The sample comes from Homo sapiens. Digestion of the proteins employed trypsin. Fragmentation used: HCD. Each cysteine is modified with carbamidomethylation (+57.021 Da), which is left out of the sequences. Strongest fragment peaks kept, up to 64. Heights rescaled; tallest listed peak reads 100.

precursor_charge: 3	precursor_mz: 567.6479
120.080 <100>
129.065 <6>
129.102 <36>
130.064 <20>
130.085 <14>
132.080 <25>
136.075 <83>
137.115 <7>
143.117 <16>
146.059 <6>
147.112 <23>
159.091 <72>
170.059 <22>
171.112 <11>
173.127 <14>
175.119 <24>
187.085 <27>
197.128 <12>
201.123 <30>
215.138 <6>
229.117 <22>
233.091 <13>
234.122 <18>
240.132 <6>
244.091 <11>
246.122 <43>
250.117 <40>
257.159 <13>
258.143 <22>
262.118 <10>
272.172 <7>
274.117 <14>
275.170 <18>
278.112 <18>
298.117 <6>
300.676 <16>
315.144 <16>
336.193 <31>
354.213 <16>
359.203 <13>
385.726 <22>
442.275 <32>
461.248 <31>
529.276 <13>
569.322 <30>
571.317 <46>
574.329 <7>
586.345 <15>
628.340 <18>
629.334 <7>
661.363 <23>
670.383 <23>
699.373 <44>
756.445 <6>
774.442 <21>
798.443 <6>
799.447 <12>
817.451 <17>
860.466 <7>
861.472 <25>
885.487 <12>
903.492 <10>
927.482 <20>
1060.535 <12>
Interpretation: KRDEVAVELSLWQK
Conf.: 0.99
Monoisotopic mass: 1699.9257 Da | Mass error: -2.3 ppm | Matched intensity: 30% | Bond coverage: 10 of 13 | Organism: Homo sapiens | Precursor neutral mass: 1699.922 Da
Ions assigned: y1 at 147.11, y2 at 275.17, y3 at 461.25, y4 at 574.33, y5 at 661.36, y6 at 774.44, y7 at 903.49, b4 at 529.28, b5 at 628.34, b6 at 699.37, b7 at 798.44, b8 at 927.48, y1-H2O at 129.10, y1-NH3 at 130.09, y2-H2O at 257.16, y2-NH3 at 258.14, y6-H2O at 756.45, y7-H2O at 885.49, imm(W) at 159.09